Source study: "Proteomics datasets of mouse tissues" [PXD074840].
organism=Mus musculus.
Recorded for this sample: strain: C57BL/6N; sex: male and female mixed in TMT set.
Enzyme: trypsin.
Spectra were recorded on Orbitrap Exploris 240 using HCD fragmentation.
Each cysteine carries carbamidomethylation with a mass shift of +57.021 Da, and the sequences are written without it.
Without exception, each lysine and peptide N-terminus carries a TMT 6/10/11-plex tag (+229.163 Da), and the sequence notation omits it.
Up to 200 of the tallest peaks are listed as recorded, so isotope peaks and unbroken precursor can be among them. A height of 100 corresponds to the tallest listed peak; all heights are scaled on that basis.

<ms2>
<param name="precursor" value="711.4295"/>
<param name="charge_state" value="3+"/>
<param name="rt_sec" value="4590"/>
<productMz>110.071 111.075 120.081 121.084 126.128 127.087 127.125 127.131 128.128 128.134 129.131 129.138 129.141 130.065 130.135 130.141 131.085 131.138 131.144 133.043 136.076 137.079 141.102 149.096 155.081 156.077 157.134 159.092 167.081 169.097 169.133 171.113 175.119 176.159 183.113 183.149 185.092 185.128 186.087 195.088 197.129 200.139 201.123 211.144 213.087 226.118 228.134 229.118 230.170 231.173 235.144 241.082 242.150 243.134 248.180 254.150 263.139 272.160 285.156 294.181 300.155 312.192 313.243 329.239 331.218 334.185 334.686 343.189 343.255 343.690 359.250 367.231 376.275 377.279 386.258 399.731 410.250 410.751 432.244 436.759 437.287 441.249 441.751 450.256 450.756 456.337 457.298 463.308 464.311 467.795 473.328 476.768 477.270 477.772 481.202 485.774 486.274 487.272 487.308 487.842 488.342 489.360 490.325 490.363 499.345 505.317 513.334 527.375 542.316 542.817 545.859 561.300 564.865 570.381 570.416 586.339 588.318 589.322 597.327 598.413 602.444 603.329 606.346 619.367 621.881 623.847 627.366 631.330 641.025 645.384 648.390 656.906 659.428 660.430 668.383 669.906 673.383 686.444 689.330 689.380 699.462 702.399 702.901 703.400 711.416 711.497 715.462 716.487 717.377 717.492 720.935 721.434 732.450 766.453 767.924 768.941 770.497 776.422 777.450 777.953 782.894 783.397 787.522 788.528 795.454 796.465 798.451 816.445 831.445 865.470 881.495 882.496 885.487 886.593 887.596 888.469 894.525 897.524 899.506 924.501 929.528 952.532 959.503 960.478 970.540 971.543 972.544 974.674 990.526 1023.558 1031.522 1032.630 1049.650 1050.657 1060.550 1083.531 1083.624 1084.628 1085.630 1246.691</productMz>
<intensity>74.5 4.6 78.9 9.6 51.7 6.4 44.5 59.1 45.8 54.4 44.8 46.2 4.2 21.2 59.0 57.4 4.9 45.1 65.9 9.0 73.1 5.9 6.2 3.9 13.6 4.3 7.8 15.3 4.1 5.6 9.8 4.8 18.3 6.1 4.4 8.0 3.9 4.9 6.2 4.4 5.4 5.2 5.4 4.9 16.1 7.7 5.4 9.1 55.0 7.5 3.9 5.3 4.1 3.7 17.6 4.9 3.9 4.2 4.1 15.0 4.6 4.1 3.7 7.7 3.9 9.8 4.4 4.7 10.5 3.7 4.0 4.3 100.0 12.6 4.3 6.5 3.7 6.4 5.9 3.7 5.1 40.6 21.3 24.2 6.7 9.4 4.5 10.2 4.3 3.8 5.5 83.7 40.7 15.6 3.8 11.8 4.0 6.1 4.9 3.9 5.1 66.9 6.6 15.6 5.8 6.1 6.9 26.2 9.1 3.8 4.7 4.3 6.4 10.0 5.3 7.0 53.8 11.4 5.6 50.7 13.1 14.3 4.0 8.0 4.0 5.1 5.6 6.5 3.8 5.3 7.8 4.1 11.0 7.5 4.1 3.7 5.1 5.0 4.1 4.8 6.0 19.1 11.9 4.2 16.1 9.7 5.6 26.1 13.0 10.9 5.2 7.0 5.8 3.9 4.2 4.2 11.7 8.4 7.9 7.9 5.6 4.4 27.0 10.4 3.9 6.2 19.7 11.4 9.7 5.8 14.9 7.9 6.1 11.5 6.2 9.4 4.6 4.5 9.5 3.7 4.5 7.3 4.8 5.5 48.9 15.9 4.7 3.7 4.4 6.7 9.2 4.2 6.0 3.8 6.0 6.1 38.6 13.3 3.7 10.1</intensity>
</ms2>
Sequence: EQTPLTALYVANLIK [very strong, 99%]
Molecular formula: C93[13C]8H168N20[15N]2O27 | Calculated monoisotopic mass: 2131.2658 Da | Precursor error: +0.4 ppm | Backbone bonds with an ion: 12 of 14 | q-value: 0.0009 | Measured neutral mass: 2131.267 Da | Order not shown by the fragments: E1-Q2, P4-L5
Fragment assignments:
376.275: y1
489.360: y2
602.444: y3
716.487: y4
787.522: y5
886.593: y6
1049.650: y7
487.272: b2
588.318: b3
798.451: b5
899.506: b6
970.540: b7
1083.624: b8
1246.691: b9
359.250: y1-NH3
699.462: y4-NH3
770.497: y5-NH3
1032.630: y7-NH3
881.495: b6-H2O
952.532: b7-H2O
331.218: a1
285.156: int. VAN
294.181: int. TPL-H2O
312.192: int. TPL
136.076: imm Y
230.170: intact tag
126.128: tag reporter
127.125: tag reporter
127.131: tag reporter
128.128: tag reporter
128.134: tag reporter
129.131: tag reporter
129.138: tag reporter
129.141: tag reporter
130.135: tag reporter
130.141: tag reporter
131.138: tag reporter
131.144: tag reporter
137.079: imm Y isotope
231.173: intact tag isotope
377.279: y1 isotope
490.363: y2 isotope
589.322: b3 isotope
717.492: y4 isotope
788.528: y5 isotope
882.496: b6-H2O isotope
887.596: y6 isotope
971.543: b7 isotope
972.544: b7 2nd isotope
1050.657: y7 isotope
1084.628: b8 isotope
1085.630: b8 2nd isotope